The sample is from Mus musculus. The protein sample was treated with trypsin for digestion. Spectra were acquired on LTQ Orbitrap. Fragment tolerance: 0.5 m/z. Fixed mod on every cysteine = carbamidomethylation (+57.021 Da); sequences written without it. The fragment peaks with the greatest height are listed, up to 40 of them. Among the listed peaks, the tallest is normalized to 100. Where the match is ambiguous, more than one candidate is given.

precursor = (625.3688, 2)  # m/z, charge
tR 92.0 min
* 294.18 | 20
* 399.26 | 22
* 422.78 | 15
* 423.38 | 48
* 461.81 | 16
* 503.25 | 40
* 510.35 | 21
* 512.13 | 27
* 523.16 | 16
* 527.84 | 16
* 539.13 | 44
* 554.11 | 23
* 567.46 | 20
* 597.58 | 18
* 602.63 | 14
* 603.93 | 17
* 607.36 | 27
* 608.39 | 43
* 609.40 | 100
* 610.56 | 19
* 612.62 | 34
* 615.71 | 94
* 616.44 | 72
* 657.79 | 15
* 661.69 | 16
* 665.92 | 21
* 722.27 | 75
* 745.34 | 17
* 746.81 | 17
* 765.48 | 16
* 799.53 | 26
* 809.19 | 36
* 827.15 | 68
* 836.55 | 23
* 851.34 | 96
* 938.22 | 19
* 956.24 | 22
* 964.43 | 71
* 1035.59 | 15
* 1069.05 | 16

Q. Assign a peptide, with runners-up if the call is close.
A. TALLELWELR[+6.0201]
Probability correct: 99%

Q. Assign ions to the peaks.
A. y2 at 294.18, b4 at 399.26, y3 at 423.38, y8++ at 539.13, y4 at 609.40, y4 isotope at 610.56, prec-H2O++ at 616.44, y5 at 722.27, b7 at 827.15, y6 at 851.34, b8 at 956.24, y7 at 964.43

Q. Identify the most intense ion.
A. The identity of the m/z 609.40 peak is y4: the last 4 residues (WELR), charge 1+.

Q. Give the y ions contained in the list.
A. y2, y3, y4, y5, y6, y7 and y8.

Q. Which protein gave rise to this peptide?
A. Spectrin alpha chain, non-erythrocytic 1 (Sptan1, P16546), residues 450 to 459.